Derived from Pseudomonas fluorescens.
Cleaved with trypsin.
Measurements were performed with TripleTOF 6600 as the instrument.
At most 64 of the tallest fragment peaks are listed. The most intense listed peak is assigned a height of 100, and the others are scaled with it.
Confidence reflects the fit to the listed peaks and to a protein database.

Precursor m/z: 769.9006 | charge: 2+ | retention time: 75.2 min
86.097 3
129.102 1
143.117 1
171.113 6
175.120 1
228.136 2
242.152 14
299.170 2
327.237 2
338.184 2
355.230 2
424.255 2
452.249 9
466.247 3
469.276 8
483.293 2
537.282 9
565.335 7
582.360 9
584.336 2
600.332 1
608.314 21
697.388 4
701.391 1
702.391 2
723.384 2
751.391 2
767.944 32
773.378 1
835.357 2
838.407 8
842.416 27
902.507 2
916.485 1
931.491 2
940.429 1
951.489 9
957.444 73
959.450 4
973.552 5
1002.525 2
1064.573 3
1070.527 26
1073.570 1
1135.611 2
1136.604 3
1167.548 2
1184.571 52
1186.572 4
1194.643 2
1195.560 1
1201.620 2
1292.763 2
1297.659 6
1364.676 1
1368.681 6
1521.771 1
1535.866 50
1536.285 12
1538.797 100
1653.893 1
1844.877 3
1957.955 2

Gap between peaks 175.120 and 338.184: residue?
A residue mass of 163.063, that of tyrosine (Y), matches the observed gap of 163.064.

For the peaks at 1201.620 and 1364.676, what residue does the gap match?
The gap is 163.056, which matches tyrosine (Y), residue mass 163.063.

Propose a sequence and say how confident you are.
* VAALNIDAYAAQYR | 99%

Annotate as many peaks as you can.
86.097 L/I immonium; 143.117 a2; 171.113 b2; 175.120 y1; 228.136 int. LN; 242.152 b3; 299.170 int. ALN; 327.237 a4; 338.184 y2; 355.230 b4; 452.249 b5-NH3; 466.247 y3; 469.276 b5; 537.282 y4; 565.335 b6-NH3; 582.360 b6; 608.314 y5; 697.388 b7; 751.391 b8-NH3; 842.416 y7; 931.491 b9; 940.429 y8-NH3; 957.444 y8; 1002.525 b10; 1070.527 y9; 1073.570 b11; 1167.548 y10-NH3; 1184.571 y10; 1201.620 b12; 1297.659 y11; 1364.676 b13; 1368.681 y12; 1538.797 precursor

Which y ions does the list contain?
y1, y2, y3, y4, y5, y7, y8, y9, y10, y11 and y12.

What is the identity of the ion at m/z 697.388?
Ion: b7. m/z: 697.388. Corresponds to the first 7 residues (VAALNID), charge 1+.

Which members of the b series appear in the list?
b2, b3, b4, b5, b6, b7, b9, b10, b11, b12 and b13.

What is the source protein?
Multidrug transporter (BK671_26185, A0A423KXX3), residues 81 to 94 (other genes whose proteins hold it: 20).